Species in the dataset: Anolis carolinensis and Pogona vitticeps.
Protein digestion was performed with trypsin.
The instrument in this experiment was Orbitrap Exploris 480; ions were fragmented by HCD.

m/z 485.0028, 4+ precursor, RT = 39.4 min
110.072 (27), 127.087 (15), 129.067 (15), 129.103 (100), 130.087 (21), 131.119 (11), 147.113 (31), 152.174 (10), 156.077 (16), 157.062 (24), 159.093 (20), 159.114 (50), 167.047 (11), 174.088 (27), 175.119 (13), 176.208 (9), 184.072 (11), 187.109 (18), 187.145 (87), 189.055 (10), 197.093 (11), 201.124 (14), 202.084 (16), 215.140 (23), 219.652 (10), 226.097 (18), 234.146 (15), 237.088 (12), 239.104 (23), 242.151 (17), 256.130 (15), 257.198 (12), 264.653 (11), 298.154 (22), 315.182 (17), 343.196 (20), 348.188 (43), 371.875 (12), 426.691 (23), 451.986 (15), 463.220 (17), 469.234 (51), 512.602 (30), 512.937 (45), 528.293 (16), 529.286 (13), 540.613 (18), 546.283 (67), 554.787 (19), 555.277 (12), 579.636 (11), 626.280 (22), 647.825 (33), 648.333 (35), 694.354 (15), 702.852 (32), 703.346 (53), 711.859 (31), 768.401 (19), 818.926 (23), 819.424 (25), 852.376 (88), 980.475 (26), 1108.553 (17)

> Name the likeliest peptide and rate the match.
NSVTLQWKKPEYDGGSK - 0.99

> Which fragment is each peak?
129.103 y1-H2O; 130.087 y1-NH3; 147.113 y1; 159.093 imm(W); 159.114 int. SV-CO; 174.088 a2; 184.072 b2-H2O; 187.109 int. SV; 187.145 int. TL-CO; 201.124 int. VT; 202.084 b2; 215.140 int. TL; 234.146 y2; 242.151 int. LQ; 257.198 int. KK; 315.182 int. WK; 348.188 y4; 426.691 y8²⁺; 463.220 y5; 512.602 y13³⁺; 512.937 y13³⁺+i; 546.283 y14³⁺; 554.787 y10²⁺; 626.280 y6; 647.825 y11²⁺; 702.852 y12-H2O²⁺; 703.346 y12-NH3²⁺; 711.859 y12²⁺; 768.401 y13²⁺; 818.926 y14²⁺; 819.424 y14²⁺+i; 852.376 y8; 980.475 y9; 1108.553 y10